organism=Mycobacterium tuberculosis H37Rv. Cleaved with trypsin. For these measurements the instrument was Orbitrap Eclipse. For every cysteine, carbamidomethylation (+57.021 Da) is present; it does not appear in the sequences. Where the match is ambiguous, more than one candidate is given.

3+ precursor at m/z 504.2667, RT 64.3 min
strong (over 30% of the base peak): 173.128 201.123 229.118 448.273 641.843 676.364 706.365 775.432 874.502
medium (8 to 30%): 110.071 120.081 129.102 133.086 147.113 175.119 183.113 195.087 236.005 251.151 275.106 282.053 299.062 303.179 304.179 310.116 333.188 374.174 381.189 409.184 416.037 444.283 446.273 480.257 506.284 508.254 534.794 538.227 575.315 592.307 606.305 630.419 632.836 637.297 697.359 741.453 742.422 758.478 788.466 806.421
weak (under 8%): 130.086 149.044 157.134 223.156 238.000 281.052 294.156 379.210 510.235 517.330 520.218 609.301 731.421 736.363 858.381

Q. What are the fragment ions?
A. 110.071 [imm H], 175.119 [y1], 195.087 [internal GH], 201.123 [a2], 229.118 [b2], 294.156 [internal GHV], 310.116 [internal DGH], 333.188 [y3], 379.210 [y7-H2O 2+], 409.184 [internal VDGH], 446.273 [y4], 506.284 [y9 2+], 534.794 [y10 2+], 575.315 [y5], 592.307 [y11 2+], 609.301 [a6], 632.836 [y12-H2O 2+], 637.297 [b6], 641.843 [y12 2+], 676.364 [y6], 697.359 [y13-H2O 2+], 706.365 [y13 2+], 736.363 [b7], 775.432 [y7], 874.502 [y8]

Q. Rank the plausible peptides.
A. {"VEVDGHVVTELGTR": "99%"}

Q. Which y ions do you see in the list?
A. y1, y3, y4, y5, y6, y7, y8, y9, y10, y11, y12 and y13.